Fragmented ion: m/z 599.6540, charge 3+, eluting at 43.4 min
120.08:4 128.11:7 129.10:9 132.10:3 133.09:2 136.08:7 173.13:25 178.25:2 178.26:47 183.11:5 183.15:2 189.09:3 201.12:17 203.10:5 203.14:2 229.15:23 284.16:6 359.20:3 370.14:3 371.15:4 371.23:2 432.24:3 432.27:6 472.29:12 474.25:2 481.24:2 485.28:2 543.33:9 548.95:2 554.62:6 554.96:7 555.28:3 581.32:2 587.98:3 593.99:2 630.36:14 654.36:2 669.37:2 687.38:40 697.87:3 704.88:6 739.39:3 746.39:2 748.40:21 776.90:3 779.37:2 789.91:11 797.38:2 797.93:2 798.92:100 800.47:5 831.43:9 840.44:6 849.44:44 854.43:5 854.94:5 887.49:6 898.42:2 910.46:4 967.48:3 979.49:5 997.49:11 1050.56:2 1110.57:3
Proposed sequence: VTTSTRTYSLGSALRPS
Assignment confidence: 99%
Modifications: none
Chemical formula: C76H129N23O27
Monoisotopic mass: 1795.9428 Da
Precursor neutral mass: 1795.940 Da
Identified fragments: 798.92 (y15++) | 849.44 (y16++) | 687.38 (y7) | 173.13 (a2) | 748.40 (y14++) | 201.12 (b2) | 630.36 (y6) | 472.29 (y4) | 789.91 (y15-H2O++) | 997.49 (b9) | 543.33 (y5) | 136.08 (imm(Y)) | 704.88 (y13++) | 887.49 (y9) | 840.44 (y16-H2O++) | 284.16 (b3-H2O) | 183.11 (b2-H2O) | 979.49 (b9-H2O) | 203.10 (y2) | 800.47 (y8) | 910.46 (b8) | 359.20 (y3) | 739.39 (y14-H2O++) | 189.09 (int. TS) | 1110.57 (b10) | 669.37 (y7-H2O) | 654.36 (y12++) | 797.93 (b15++) | 1050.56 (y10)

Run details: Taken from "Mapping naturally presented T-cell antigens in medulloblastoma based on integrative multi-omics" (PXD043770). The sample analysed here came from Homo sapiens. Recorded for this sample: material: brain tumor tissue; clinical group: medulloblastoma; extract: HLA class II immunoprecipitation (Tü39 and L243). Digestion enzyme: none used. Data were collected with HCD fragmentation on Orbitrap Fusion Lumos.